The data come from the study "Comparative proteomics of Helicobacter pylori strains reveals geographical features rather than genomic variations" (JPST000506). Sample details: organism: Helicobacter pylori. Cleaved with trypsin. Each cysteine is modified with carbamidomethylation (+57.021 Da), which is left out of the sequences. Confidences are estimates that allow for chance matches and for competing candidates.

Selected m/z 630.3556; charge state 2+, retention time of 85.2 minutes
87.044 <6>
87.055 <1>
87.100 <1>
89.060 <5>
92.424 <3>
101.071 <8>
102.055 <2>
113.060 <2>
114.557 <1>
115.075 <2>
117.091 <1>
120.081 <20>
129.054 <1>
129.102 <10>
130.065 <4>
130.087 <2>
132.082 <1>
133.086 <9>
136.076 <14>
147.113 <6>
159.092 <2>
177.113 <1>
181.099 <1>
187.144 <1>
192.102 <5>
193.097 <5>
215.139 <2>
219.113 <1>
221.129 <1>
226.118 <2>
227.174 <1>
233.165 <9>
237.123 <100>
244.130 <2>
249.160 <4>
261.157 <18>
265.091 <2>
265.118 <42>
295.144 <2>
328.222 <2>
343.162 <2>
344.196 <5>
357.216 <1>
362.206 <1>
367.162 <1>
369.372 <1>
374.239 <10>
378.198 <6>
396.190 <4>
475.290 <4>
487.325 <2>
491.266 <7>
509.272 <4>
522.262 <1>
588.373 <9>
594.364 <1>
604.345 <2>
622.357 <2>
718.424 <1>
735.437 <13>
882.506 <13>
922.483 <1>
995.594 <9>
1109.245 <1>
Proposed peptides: {"TYLFFTLINK": "tentative, 50%", "TYLFFTLLNK": "tentative, 50%"}
Assigned peaks, taking the likeliest candidate: y1 147.113, y2 261.157, y3 374.239, y4 487.325, y5 588.373, y6 735.437, y7 882.506, y8 995.594, b2 265.118, b3 378.198, y1-H2O 129.102, y1-NH3 130.087, y2-NH3 244.130, y3-NH3 357.216, y6-NH3 718.424, a2 237.123, int. TL-CO 187.144, int. TL 215.139, int. LI 227.174, int. FF 295.144, int. TLI 328.222, int. FTL-H2O 344.196, int. FTL 362.206, int. FFT 396.190, int. FTLI 475.290, int. LFFT 509.272, imm N 87.055, imm F 120.081, imm Y 136.076